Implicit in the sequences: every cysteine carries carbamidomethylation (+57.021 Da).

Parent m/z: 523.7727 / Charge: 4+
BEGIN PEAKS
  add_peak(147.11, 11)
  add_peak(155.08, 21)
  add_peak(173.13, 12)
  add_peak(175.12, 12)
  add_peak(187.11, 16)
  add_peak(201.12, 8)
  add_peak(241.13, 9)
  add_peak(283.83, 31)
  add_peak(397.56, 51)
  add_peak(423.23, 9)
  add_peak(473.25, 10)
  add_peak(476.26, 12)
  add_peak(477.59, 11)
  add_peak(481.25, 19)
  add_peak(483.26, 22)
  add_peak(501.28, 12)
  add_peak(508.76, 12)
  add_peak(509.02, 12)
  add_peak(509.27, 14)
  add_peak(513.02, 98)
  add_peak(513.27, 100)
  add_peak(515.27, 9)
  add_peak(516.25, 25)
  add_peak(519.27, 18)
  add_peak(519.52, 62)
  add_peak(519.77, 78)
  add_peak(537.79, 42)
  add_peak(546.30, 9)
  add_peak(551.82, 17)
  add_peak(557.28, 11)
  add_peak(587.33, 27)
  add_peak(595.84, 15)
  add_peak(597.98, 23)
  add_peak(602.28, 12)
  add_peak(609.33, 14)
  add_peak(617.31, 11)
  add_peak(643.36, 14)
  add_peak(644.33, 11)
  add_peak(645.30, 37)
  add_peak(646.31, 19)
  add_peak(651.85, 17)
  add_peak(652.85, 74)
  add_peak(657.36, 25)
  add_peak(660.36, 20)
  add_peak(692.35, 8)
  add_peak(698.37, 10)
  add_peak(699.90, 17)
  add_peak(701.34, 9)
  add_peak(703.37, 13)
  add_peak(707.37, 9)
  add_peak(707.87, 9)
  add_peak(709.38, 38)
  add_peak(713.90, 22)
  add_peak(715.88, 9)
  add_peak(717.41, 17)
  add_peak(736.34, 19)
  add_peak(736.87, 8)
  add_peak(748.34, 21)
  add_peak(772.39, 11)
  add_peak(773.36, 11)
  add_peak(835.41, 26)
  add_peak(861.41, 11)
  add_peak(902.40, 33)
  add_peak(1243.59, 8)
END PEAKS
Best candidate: (carb)-TRSQEQEVLERGGRFTR (0.99)
Modifications: carbamylation on the N-terminus
Molecular formula: C85H142N32O30
Error: +2.3 ppm
Protein's organism: Homo sapiens
Order not shown by the fragments: T1-R2, S3-Q4, L9-E10, R11-R14, F15-T16
Fragment annotation:
519.77	p-NH3^4 isotope
519.52	p-NH3^4
397.56	y10^3
537.79	y9-NH3^2
645.30	b5
902.40	b7
283.83	y7^3
587.33	y10-NH3^2
835.41	b14^2
516.25	b4
597.98	y15^3
483.26	y12^3
660.36	y11^2
481.25	y8-NH3^2
519.27	p-H2O^4
651.85	y11-NH3^2
595.84	y10^2
175.12	y1
557.28	b14^3
773.36	b6
715.88	y12-NH3^2
546.30	y9^2
423.23	y3
1243.59	b10

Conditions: Species: Homo sapiens. The sample: strain: U2OS; treatment: hydroxyurea; time: 24 h; extract: His10-SUMO-2 conjugate purification (denaturing). Digest: trypsin. Ions fragmented via HCD.